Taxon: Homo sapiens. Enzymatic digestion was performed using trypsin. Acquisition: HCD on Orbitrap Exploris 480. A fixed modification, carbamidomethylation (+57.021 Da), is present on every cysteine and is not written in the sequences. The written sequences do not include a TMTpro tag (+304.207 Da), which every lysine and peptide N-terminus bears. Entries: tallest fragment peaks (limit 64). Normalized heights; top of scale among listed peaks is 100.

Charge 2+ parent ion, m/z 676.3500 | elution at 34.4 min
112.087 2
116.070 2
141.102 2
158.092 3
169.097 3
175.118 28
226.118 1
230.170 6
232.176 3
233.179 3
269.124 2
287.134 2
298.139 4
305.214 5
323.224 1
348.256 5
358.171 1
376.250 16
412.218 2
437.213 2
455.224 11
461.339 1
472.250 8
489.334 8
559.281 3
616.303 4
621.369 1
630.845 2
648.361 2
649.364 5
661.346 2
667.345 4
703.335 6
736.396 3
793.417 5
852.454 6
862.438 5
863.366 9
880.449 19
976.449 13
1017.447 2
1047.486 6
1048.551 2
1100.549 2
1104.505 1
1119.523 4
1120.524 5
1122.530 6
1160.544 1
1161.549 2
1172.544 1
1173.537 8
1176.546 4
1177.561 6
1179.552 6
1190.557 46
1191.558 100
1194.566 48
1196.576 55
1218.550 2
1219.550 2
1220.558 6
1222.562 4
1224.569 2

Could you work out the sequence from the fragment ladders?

Precursor record: m/z 676.3500 | charge 2+ | neutral mass 1350.685 Da.

For the y series, read from the C-terminus and start from water plus a proton (19.018):
y1 175.118: +156.100 = R
y(n) 472.250: +297.132 = a stretch that the mass alone does not identify
y(n) 559.281: +87.031 = S
y(n) 616.303: +57.022 = G
y(n) 703.335: +87.032 = S
y(n) 863.366: +160.031 = C(+57.02)
y(n) 976.449: +113.083 = L/I
Last y ion to MH+: 375.24 = A with the terminal +304.21

The b series goes from the N-terminus, and its starting value is a proton (1.007):
b1 376.250: +375.243 = A with the terminal +304.21
b2 489.334: +113.084 = L/I
b3 649.364: +160.030 = C(+57.02)
b4 736.396: +87.032 = S
b5 793.417: +57.021 = G
b6 880.449: +87.032 = S

These singly charged ions give only part of the sequence: ALCSGS[gap 297.132]R. I and L are not distinguished.

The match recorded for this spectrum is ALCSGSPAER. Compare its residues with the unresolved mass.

- PAE: calculated 297.132, observed 297.132
Its calculated mass is 1350.689 Da, and the precursor gives 1350.685.

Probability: 99%
Peaks accounted for: 175.118 -> y1; 472.250 -> y4; 559.281 -> y5; 616.303 -> y6; 703.335 -> y7; 863.366 -> y8; 976.449 -> y9; 376.250 -> b1; 489.334 -> b2; 649.364 -> b3; 736.396 -> b4; 793.417 -> b5; 880.449 -> b6; 158.092 -> y1-NH3; 287.134 -> y2-NH3; 358.171 -> y3-NH3; 455.224 -> y4-NH3; 862.438 -> b6-H2O; 348.256 -> a1; 461.339 -> a2; 621.369 -> a3; 852.454 -> a6; 667.345 -> parent-H2O(2+); 298.139 -> int(PAE); 112.087 -> imm R-NH3; 305.214 -> intact tag